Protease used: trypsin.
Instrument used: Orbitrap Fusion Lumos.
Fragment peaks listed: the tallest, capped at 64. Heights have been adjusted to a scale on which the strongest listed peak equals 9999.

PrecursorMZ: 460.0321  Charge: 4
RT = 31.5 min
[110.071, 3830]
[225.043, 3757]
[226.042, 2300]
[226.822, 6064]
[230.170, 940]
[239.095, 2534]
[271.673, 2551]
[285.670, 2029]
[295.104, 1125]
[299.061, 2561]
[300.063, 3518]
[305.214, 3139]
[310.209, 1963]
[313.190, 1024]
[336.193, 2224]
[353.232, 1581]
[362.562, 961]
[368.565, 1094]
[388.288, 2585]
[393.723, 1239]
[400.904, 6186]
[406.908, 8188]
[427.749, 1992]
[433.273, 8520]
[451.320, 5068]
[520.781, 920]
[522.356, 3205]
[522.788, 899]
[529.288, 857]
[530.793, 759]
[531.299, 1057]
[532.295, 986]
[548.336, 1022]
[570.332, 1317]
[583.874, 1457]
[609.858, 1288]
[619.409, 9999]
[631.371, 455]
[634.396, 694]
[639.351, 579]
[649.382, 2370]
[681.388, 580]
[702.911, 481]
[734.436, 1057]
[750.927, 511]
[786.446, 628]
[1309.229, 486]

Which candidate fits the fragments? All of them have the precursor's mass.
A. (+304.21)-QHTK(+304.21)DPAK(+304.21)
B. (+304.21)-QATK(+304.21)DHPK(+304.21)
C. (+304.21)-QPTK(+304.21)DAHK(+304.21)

(+304.21)-QHTK(+304.21)DPAK(+304.21) (A). b and y ions matched to peaks: 14 for A, 2 for B and 3 for C.

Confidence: 0.99
Fragment annotation: 110.071 is H immonium, 285.670 is b2(2+), 305.214 is tag ion, 310.209 is y3(2+), 336.193 is b3(2+), 368.565 is b4(3+), 406.908 is b5(3+), 433.273 is b1, 451.320 is y1, 522.356 is y2, 548.336 is internal K(+304.21)D, 570.332 is b2, 583.874 is y5(2+), 609.858 is b5(2+), 619.409 is y3, 634.396 is y6(2+), 649.382 is b6-18(2+), 734.436 is y4, 786.446 is internal HTK(+304.21)D